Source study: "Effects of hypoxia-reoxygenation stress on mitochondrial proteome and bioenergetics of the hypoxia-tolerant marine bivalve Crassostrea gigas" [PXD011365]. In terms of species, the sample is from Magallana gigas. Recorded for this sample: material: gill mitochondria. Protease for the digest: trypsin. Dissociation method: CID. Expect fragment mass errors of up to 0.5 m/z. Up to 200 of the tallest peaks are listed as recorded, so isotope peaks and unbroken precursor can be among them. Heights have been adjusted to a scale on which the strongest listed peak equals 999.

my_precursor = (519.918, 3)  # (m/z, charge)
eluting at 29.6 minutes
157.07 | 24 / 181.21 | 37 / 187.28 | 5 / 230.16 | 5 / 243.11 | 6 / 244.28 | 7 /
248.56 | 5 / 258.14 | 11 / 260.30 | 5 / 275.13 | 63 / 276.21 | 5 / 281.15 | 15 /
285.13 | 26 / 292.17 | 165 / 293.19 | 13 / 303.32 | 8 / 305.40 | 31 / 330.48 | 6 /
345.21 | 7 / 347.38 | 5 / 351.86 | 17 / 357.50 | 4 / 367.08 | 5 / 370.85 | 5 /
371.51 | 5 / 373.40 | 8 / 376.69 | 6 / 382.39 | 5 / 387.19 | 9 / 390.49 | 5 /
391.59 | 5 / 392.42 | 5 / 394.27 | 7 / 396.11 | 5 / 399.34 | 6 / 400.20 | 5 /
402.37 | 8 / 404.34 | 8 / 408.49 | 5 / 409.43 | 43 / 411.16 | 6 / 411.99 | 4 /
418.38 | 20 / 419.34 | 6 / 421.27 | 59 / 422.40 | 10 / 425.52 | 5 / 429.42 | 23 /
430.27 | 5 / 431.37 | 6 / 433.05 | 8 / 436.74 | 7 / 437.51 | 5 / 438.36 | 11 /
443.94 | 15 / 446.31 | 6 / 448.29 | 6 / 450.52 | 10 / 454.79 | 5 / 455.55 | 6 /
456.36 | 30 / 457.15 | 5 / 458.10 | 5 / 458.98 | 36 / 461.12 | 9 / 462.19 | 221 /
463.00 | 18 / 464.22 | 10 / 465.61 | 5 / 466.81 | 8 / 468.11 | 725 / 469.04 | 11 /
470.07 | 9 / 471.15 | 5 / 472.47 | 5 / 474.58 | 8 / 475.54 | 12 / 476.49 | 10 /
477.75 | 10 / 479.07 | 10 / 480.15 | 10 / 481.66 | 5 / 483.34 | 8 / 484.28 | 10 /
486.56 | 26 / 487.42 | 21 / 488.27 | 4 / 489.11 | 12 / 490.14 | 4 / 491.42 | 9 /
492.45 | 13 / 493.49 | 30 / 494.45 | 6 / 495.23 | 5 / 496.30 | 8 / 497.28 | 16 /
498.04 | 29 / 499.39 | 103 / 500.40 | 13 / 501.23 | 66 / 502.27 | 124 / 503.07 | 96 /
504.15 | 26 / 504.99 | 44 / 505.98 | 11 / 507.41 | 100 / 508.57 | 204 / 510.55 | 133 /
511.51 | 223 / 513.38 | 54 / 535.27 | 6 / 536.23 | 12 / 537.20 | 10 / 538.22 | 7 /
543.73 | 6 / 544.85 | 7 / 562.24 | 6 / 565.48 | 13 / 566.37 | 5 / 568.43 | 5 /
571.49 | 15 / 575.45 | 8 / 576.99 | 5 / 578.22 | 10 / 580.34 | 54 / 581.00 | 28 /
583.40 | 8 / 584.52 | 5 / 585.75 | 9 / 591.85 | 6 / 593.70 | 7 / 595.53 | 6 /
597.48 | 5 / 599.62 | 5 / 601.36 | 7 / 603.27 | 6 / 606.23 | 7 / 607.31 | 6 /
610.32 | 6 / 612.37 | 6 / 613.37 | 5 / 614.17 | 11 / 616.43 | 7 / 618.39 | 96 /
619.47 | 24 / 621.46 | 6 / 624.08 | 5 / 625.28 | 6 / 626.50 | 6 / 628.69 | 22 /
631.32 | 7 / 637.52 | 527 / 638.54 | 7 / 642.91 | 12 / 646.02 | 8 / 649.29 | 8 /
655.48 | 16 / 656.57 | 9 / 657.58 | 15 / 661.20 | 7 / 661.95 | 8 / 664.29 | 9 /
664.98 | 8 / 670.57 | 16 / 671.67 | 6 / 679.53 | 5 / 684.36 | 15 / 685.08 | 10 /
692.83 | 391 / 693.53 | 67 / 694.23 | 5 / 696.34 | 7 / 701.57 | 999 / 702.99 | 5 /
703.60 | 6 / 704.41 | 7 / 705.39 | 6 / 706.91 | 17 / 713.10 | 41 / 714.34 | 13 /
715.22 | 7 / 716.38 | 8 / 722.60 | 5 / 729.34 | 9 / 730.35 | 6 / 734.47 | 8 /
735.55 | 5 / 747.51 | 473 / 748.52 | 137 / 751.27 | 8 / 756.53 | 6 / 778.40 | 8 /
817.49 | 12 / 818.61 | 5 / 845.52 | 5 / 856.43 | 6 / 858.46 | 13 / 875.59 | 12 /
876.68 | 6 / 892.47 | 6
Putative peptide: GVQNENVDHYVQR (prob. 99%)
Mods: none; Elemental formula: C65H100N22O23; Calculated mass: 1556.7332 Da; Matched intensity: 35%; Precursor neutral mass: 1556.732 Da; Residues whose order the peaks leave open: G1-V2, E5-N6, D8-R13
Fragment assignments:
y(11)++	701.57
y(11)+++	468.11
y(10)++	637.52
y(9)++	580.34
y(6)++	409.43
y(7)++	458.98